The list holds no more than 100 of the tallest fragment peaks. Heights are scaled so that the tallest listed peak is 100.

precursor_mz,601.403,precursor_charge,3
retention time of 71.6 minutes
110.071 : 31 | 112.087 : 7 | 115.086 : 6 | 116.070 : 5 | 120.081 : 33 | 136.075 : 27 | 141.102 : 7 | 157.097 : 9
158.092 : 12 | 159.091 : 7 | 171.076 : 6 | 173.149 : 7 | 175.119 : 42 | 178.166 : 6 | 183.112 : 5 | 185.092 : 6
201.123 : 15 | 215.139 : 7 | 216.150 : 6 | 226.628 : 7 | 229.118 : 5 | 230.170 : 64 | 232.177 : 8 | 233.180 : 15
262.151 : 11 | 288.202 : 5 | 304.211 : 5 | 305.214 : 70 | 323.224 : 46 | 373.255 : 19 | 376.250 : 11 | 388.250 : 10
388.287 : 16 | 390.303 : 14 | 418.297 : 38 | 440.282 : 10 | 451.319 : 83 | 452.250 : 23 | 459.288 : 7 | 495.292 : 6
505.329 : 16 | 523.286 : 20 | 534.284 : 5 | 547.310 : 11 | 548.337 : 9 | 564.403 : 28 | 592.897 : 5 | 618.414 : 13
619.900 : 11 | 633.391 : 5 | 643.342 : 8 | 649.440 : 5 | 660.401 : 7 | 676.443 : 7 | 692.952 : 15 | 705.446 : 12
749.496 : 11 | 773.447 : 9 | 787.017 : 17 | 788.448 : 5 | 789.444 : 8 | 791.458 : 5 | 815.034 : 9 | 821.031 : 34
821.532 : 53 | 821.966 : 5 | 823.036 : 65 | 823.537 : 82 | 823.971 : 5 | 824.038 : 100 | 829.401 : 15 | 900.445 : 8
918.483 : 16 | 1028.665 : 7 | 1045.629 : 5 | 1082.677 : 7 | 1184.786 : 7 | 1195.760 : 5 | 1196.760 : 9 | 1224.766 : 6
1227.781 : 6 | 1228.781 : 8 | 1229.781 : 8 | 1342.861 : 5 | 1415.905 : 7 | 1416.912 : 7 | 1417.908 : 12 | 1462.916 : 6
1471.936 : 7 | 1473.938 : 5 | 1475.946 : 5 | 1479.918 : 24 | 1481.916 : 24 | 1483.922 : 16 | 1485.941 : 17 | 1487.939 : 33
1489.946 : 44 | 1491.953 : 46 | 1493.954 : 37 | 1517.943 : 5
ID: (tmtpro)-LSLSTK(tmtpro)LK(tmtpro)
Match probability: 90%
Mods: a TMTpro tag on the N-terminus, a TMTpro tag on K6 and a TMTpro tag on K8
Chemical formula: C64[13C]21H151N13[15N]6O21
Matched intensity: 19%
Bonds covered: 6 of 7
From protein: Myosin-9 (MYH9, P35579)
Position in protein: 1325-1332
Observed mass: 1801.187 Da
Residues the ladder does not order: T5-K6
Fragment ions: 451.319 (y1), 564.403 (y2), 1184.786 (y5), 592.897 (y5^2+), 649.440 (y6^2+), 692.952 (y7^2+), 418.297 (b1), 505.329 (b2), 618.414 (b3), 705.446 (b4), 619.900 (b6^2+), 676.443 (b7^2+), 390.303 (a1), 305.214 (tag ion)

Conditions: Species of origin: Homo sapiens. The enzyme used for digestion was trypsin. Instrument: Orbitrap Exploris 480, HCD.